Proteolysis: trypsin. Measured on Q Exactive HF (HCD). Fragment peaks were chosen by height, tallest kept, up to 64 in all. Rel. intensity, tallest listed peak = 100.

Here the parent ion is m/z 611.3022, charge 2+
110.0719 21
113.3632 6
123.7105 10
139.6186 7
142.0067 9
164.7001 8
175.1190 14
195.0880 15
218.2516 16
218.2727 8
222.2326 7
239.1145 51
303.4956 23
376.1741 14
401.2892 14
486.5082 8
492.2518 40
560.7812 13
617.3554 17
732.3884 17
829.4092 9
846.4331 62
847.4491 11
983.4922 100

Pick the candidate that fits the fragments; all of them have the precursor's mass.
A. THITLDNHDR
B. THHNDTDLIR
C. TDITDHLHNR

B; THHNDTDLIR. Matches among the b and y ions: 5 for A, 10 for B and 2 for C.

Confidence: 0.99
Matched peaks:
| m/z | ion |
|---|---|
| 175.1190 | y1 |
| 401.2892 | y3 |
| 617.3554 | y5 |
| 732.3884 | y6 |
| 846.4331 | y7 |
| 983.4922 | y8 |
| 492.2518 | y8++ |
| 560.7812 | y9++ |
| 239.1145 | b2 |
| 376.1741 | b3 |
| 829.4092 | y7-NH3 |
| 110.0719 | imm(H) |